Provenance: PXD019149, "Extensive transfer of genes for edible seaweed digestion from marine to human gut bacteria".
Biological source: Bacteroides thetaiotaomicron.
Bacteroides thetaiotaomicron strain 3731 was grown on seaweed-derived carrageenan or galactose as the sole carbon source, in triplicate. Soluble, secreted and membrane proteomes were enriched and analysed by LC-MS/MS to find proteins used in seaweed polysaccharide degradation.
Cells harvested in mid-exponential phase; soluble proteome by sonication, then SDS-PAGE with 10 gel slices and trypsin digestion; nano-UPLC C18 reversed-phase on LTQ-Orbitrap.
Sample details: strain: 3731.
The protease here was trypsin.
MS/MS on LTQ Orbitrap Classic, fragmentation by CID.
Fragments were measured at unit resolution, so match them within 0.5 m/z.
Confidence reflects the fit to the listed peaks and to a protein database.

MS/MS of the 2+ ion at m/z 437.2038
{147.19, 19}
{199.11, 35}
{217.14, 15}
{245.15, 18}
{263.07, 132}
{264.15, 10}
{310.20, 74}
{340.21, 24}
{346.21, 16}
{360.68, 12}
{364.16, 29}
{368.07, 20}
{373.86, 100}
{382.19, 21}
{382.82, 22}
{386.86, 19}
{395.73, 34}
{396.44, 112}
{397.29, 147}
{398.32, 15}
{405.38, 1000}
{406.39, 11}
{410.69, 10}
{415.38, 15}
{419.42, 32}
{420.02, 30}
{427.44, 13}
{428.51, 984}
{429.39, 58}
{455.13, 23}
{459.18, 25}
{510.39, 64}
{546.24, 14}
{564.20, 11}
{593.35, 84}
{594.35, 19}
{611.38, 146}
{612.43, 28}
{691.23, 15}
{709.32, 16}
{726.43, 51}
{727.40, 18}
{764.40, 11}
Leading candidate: M[Oxidation]DTLSYK (0.99)
Modifications: oxidation on M1
Elemental formula: C37H60N8O14S
Precursor error: -2.2 ppm
Matched intensity: 51%
Cleavages seen: 6 of 6
Neutral mass: 872.393 Da
Residues the ladder does not order: none
Peak identities: 428.51 p-H2O²⁺ | 397.29 y3 | 611.38 y5 | 263.07 b2 | 593.35 y5-H2O | 310.20 y2 | 510.39 y4 | 726.43 y6 | 364.16 b3 | 612.43 y5 iso1 | 459.18 b4-H2O | 147.19 y1 | 398.32 y3 iso1